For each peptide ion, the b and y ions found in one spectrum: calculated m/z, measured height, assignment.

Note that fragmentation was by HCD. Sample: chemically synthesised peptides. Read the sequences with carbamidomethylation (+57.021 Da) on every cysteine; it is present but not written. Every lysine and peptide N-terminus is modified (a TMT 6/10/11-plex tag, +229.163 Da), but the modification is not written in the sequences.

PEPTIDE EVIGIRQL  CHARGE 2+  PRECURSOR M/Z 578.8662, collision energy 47
132.102 70 y1
260.160 60 y2
359.213 799 b1
416.262 90 y3
449.290 110 b6 2+
458.281 999 b2
513.319 20 b7 2+
529.346 20 y4
571.365 330 b3
586.367 130 y5
628.387 799 b4
699.451 60 y6
741.471 100 b5
798.520 100 y7

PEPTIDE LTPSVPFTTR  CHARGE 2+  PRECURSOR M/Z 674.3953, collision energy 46
175.119 839 y1
276.167 190 y2
311.171 10 y5 2+
343.254 999 b1
377.214 100 y3
444.302 729 b2
524.283 50 y4
621.336 470 y5
628.387 699 b4
720.404 80 y6
727.455 350 b5
807.436 70 y7
904.489 290 y8
1005.536 70 y9

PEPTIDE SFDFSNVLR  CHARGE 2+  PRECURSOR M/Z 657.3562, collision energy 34
175.119 809 y1
288.203 60 y2
317.202 220 b1
387.271 50 y3
501.314 30 y4
579.298 999 b3
588.346 80 y5
726.366 150 b4
735.415 849 y6
813.398 120 b5
850.442 90 y7
927.441 440 b6
997.510 130 y8
1026.509 240 b7
1139.593 120 b8

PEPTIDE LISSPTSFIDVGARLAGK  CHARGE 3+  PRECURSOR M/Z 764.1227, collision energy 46
343.254 999 b1
376.276 160 y1
433.297 270 y2
451.293 40 y7 2+
456.338 380 b2
500.827 420 y8 2+
504.334 340 y3
543.370 290 b3
617.418 210 y4
630.402 320 b4
828.503 90 b6
830.983 40 y14 2+
901.578 50 y7
915.535 90 b7
1000.646 140 y8
1062.603 40 b8
1115.673 30 y9
1375.826 40 y11

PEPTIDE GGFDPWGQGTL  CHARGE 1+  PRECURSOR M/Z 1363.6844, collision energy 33
287.192 20 b1
344.213 30 b2
491.282 50 b3
606.308 999 b4
703.361 30 b5
758.383 60 y7
889.441 60 b6
946.462 50 b7
1074.521 60 b8
1131.542 20 b9
1232.590 20 b10

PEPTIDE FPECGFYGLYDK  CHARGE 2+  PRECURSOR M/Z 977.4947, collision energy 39
376.276 999 y1
377.239 629 b1
474.291 50 b2
491.303 200 y2
603.334 160 b3
654.366 260 y3
763.365 80 b4
767.450 80 y4
820.386 150 b5
824.472 240 y5
967.455 110 b6
987.535 130 y6
1130.518 60 b7
1134.603 40 y7
1187.539 100 b8
1191.625 50 y8
1300.623 20 b9
1351.655 40 y9
1577.751 80 y11
1578.714 40 b11

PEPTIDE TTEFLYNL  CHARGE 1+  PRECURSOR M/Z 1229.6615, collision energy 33
246.145 20 y2
331.218 180 b1
409.208 10 y3
432.266 160 b2
561.308 809 b3
708.377 999 b4
821.461 759 b5
984.524 270 b6
1098.567 130 b7

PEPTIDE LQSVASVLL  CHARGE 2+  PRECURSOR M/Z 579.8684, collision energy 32
132.102 71 y1
245.186 552 y2
343.254 35 b1
471.313 71 b2
558.345 223 b3
657.413 317 b4
728.450 341 b5
815.482 999 b6
816.483 341 y8
914.551 787 b7
1027.635 94 b8

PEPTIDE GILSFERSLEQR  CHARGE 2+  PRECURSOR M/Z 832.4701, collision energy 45
175.119 719 y1
287.192 999 b1
303.178 669 y2
400.276 799 b2
432.220 70 y3
513.360 500 b3
516.806 50 b7 2+
545.304 100 y4
600.392 589 b4
632.336 300 y5
632.836 20 y10 2+
681.385 40 b10 2+
745.414 40 b11 2+
747.460 250 b5
876.503 300 b6
1032.604 40 b7
1151.580 30 y9

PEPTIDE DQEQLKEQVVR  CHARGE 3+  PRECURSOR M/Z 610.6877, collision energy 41
175.119 999 y1
274.187 100 y2
345.197 480 b1
373.256 80 y3
473.256 250 b2
494.311 50 y6 2+
501.314 270 y4
550.853 60 y7 2+
600.853 290 b6 2+
602.298 310 b3
614.882 110 y8 2+
630.357 120 y5
665.374 360 b7 2+
679.404 60 y9 2+
729.404 480 b8 2+
730.357 280 b4
743.433 250 y10 2+
778.938 140 b9 2+
828.472 200 b10 2+
843.441 130 b5
987.615 40 y6
1100.699 30 y7
1200.699 20 b6
1228.757 20 y8
1329.741 60 b7
1357.800 10 y9